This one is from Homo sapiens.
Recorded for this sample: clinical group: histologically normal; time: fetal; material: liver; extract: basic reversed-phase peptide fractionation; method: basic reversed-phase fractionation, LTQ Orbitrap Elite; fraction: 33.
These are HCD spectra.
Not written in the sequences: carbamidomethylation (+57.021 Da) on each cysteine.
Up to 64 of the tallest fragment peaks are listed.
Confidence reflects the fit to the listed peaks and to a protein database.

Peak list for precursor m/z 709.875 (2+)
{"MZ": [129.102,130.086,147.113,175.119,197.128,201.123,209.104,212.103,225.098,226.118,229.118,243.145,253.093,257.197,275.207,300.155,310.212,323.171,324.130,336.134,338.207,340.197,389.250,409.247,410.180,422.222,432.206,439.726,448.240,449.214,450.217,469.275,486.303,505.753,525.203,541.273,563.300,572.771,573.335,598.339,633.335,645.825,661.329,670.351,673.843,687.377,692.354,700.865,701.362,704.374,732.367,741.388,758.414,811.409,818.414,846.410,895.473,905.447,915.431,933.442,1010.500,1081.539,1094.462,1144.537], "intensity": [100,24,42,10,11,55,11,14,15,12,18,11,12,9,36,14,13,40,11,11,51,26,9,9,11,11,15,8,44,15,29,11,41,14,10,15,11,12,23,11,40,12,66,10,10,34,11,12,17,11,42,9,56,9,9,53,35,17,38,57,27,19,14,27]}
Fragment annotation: [(147.113, "y1 +K"), (275.207, "y2 +K"), (389.250, "y3 +N"), (486.303, "y4 +P"), (573.335, "y5 +S"), (687.377, "y6 +N"), (758.414, "y7 +A"), (895.473, "y8 +H"), (448.240, "y8^2"), (1010.500, "y9 +D"), (505.753, "y9^2"), (1081.539, "y10 +A"), (541.273, "y10^2"), (338.207, "b3 +[Gln->pyro-Glu]-QLL"), (409.247, "b4 +A"), (661.329, "b6 +DH"), (732.367, "b7 +A"), (846.410, "b8 +N"), (933.442, "b9 +S"), (1144.537, "b11 +PN"), (572.771, "b11^2"), (129.102, "y1-18"), (130.086, "y1-17"), (257.197, "y2-18"), (469.275, "y4-17"), (670.351, "y6-17"), (741.388, "y7-17"), (439.726, "y8-17^2"), (915.431, "b9-18"), (197.128, "a2"), (310.212, "a3"), (633.335, "a6"), (704.374, "a7"), (818.414, "a8"), (905.447, "a9"), (700.865, "parent-18^2"), (701.362, "parent-17^2"), (209.104, "int(HA)"), (212.103, "int(PN)"), (225.098, "int(DH-28)"), (243.145, "int(NK)"), (253.093, "int(DH)"), (300.155, "int(LAD)"), (324.130, "int(ADH)"), (340.197, "int(PNK)"), (410.180, "int(HANS)")]
Potential peptides: {"[Gln->pyro-Glu]-QLLADHANSPNKK": "almost certain"}
Share of listed intensity explained: 79%
Bond coverage: 10 of 12
Protein match: Trifunctional enzyme subunit alpha, mitochondrial (HADHA, P40939)
Taxon: Homo sapiens
Observed mass: 1417.735 Da